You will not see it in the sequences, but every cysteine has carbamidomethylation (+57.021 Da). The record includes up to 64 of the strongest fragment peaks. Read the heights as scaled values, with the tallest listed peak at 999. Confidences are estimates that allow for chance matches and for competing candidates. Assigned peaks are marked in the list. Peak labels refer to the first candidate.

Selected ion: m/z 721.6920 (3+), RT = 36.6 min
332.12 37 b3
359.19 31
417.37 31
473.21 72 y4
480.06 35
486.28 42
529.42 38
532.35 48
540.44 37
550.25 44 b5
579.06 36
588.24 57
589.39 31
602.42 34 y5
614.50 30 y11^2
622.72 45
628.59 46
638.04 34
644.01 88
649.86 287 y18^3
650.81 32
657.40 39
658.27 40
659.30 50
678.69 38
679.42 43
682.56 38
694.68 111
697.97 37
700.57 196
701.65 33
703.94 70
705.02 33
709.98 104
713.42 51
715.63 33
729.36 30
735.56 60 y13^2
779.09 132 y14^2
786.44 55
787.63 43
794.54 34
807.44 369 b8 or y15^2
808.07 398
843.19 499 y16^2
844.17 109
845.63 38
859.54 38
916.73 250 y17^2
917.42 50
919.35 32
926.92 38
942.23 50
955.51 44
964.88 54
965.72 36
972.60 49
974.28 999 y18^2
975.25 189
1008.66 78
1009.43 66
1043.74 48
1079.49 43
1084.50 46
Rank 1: SEDM(ox)AGSIEAVVDKLEGQLR (near certain, 99%)
Matched intensity: 47% | Cleavages seen: 9 of 19 | From protein: Ribosome hibernation promoting factor (hpf, A0A0U3FI06)

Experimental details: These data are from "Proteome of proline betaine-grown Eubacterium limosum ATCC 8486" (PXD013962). The sample under study is from Eubacterium limosum. The study asks which enzymes let the human gut acetogen Eubacterium limosum demethylate proline betaine to N-methyl proline. Cells grown on defined medium with proline betaine were profiled by proteomics, and the proteomes were compared with lactate-grown cells to find the proline betaine:tetrahydrofolate methyltransferase system. Experimental condition: strain: ATCC 8486; material: cells; medium: defined medium with 50 mM proline betaine; treatment: growth substrate proline betaine. Enzyme: trypsin. Spectra from Orbitrap Fusion. Low-resolution MS/MS; allow 0.5 m/z on fragment masses.